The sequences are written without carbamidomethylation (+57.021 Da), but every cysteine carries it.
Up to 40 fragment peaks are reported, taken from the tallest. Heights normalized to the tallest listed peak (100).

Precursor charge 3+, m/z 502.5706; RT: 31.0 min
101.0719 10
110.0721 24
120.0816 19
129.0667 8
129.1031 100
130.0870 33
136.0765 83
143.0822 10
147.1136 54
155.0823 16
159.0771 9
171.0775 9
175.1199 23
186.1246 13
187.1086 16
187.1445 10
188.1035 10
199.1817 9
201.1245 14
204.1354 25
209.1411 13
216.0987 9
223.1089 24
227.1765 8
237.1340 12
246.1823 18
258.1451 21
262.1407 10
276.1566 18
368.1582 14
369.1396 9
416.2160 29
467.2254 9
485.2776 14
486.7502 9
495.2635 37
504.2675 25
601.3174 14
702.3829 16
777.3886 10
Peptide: NTYEDGHINSEVK (highly likely, 90%)
Chemical formula: C63H96N18O25 | Monoisotopic mass: 1504.6794 Da | Share of listed intensity explained: 40% | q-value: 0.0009 | Protein match: Heat shock protein 78, mitochondrial (HSP78, Q96UX5) | Protein's organism: Candida albicans | Neutral mass: 1504.690 Da | Residues whose order the peaks leave open: N1-T2, Y3-E11
Peak labels: imm H (110.07); y1-H2O (129.10); y1-NH3 (130.09); imm Y (136.08); y1 (147.11); a2 (188.10); b2 (216.10); y2 (246.18)

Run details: The material is from Candida albicans. The sample: material: isolated mitochondria; extract: FASP trypsin digest. Protein cleavage by trypsin. Peptides were fragmented with HCD and the spectra were recorded on LTQ Orbitrap Elite.